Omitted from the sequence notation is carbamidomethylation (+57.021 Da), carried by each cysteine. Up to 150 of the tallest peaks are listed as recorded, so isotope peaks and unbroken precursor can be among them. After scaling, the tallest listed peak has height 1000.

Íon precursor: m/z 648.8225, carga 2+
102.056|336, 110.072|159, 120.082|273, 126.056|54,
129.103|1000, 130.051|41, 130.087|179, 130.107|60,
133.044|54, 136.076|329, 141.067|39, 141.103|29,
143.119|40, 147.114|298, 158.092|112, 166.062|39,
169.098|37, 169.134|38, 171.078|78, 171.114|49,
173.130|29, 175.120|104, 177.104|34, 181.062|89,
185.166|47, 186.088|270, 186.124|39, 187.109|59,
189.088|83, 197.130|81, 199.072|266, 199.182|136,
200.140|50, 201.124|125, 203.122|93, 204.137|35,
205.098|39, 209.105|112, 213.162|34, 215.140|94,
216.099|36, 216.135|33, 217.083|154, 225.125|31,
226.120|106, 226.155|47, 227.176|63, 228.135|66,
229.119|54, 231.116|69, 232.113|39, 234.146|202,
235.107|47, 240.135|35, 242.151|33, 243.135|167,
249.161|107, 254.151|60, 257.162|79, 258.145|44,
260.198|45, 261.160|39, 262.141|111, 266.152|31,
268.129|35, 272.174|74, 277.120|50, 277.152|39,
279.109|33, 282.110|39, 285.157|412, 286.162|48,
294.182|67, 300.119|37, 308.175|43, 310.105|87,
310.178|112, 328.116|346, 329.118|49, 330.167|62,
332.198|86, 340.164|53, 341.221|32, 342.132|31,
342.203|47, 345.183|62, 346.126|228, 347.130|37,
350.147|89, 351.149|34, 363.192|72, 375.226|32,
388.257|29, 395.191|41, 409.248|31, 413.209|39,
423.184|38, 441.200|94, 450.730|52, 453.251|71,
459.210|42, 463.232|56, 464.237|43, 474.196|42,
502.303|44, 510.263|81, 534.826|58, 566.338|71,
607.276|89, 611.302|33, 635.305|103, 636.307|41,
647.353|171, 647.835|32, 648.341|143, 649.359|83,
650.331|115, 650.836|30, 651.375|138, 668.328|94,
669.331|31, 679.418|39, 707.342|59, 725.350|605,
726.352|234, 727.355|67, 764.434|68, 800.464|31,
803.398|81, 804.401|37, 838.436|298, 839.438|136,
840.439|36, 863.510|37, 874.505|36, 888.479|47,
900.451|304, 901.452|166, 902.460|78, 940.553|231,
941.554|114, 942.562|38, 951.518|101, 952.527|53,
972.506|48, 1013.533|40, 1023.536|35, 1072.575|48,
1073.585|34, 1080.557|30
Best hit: ESELLGGTFESK
Confidence: very high, 99%
Theoretical neutral mass: 1295.6245 Da
Error: +4.6 ppm
Share of listed intensity explained: 41%
Source protein: Cytochrome b-c1 complex subunit 2, mitochondrial (QCR2, P83782)
Neutral mass: 1295.630 Da
Order taken from the database: E1-S2
Marked peaks:
a1	102.056
Imm-F	120.082
y1-H2O	129.103
y1-NH3	130.087
y1-H2O M+1	130.107
y1	147.114
a2	189.088
b2-H2O	199.072
internal GGT	216.099
y2-H2O	216.135
b2	217.083
internal LGG	228.135
y2	234.146
b3-H2O	328.116
b3-H2O M+1	329.118
internal SEL	330.167
internal LLGG	341.221
b3	346.126
b3 M+1	347.130
y3	363.192
b4-H2O	441.200
b4	459.210
y4	510.263
y5	611.302
y6	668.328
y6 M+1	669.331
y7-H2O	707.342
y7	725.350
y7 M+1	726.352
y7 M+2	727.355
y8	838.436
y8 M+1	839.438
y8 M+2	840.439
y9	951.518
y9 M+1	952.527
y10	1080.557

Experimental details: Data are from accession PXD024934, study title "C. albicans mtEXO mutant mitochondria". Taxon: Candida albicans. Recorded for this sample: material: isolated mitochondria; extract: FASP trypsin digest. Digestion enzyme: trypsin. Data were collected with HCD fragmentation on LTQ Orbitrap Elite.